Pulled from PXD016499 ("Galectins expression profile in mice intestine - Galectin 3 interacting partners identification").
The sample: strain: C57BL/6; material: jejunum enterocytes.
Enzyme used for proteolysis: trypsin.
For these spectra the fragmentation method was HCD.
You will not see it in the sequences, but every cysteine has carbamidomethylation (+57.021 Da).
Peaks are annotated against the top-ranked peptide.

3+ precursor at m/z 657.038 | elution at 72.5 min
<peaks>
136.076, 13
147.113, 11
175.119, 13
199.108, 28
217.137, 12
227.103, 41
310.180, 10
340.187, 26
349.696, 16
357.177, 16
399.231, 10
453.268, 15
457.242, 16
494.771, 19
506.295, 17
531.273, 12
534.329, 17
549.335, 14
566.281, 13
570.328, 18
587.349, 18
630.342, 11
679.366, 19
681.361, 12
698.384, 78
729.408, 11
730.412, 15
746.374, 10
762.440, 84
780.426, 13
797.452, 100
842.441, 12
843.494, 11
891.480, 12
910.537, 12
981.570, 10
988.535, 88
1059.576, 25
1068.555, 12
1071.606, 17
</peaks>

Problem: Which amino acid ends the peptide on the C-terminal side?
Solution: Lysine (K).

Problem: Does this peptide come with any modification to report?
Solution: No, none to report.

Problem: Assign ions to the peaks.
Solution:
Imm-Y 136.08
y1 147.11
int. PE-CO 199.11
int. PE 227.10
y2 310.18
int. PEL 340.19
b6²⁺ 349.70
int. DLQ 357.18
b7²⁺ 399.23
int. PELL 453.27
b4 457.24
y8²⁺ 494.77
int. PEPEL 566.28
b5 570.33
int. PEPELL 679.37
b6-NH3 681.36
b6 698.38
y6 762.44
b7-NH3 780.43
b7 797.45
y7 891.48
b8 910.54
b9 981.57
y8 988.54
y9 1059.58

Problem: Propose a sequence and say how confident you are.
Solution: KNVDLQVLAPEPELLYK (0.99)

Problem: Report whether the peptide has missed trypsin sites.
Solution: Cleavage was missed after K1, for a total of 1.

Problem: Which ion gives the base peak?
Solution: The identity of the m/z 797.452 peak is b7: the first 7 residues (KNVDLQV), charge 1+.

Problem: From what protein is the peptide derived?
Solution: Polymeric immunoglobulin receptor (Pigr, O70570), residues 231 to 247.